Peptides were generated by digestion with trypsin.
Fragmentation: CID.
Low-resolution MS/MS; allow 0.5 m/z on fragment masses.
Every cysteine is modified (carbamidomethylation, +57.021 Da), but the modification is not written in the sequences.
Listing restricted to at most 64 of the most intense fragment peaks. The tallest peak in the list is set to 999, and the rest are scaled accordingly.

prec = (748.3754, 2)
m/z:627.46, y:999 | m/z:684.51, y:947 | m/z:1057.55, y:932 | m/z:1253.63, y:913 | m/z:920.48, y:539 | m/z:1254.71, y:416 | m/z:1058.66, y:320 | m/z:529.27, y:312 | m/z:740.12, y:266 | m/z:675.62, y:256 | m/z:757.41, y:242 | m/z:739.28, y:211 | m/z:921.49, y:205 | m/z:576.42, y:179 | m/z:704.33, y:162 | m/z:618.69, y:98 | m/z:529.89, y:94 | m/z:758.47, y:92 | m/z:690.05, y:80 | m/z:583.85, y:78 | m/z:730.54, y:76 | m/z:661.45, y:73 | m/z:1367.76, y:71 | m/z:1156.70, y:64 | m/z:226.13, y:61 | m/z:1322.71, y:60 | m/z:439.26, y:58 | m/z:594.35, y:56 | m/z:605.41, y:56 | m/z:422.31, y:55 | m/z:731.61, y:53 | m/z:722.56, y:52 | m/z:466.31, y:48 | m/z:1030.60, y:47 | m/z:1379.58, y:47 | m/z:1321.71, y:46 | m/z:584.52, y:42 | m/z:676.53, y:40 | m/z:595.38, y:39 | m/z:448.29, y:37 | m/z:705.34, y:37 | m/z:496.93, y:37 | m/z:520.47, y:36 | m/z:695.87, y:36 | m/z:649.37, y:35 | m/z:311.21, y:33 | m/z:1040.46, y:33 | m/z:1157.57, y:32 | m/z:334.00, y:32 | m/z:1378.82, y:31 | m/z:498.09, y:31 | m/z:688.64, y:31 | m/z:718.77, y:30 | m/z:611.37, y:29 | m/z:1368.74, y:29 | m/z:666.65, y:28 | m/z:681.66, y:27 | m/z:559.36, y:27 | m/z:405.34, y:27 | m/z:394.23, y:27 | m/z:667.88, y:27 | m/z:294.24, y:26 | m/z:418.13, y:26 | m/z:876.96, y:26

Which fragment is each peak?
466.31,y3
594.35,y4
757.41,y5
920.48,y6
1057.55,y7
529.27,y7++
1156.70,y8
1253.63,y9
627.46,y9++
1367.76,y10
684.51,y10++
439.26,b4
576.42,b5
1030.60,b8
1321.71,b10
448.29,y3-H2O
1040.46,y7-NH3
226.13,b2-NH3
422.31,b4-NH3
559.36,b5-NH3
722.56,b6-NH3
758.47,y5 13C
921.49,y6 13C
1058.66,y7 13C
1157.57,y8 13C
1254.71,y9 13C
1368.74,y10 13C

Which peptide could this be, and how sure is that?
1. KNPVHYYQYQR, probability 0.99

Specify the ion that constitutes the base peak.
That peak, m/z 627.46, is y9++: the last 9 residues (PVHYYQYQR), charge 2+.

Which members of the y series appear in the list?
y3, y4, y5, y6, y7, y8, y9 and y10.

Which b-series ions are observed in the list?
b4, b5, b8 and b10.

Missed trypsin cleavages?
1 left uncut: after K1.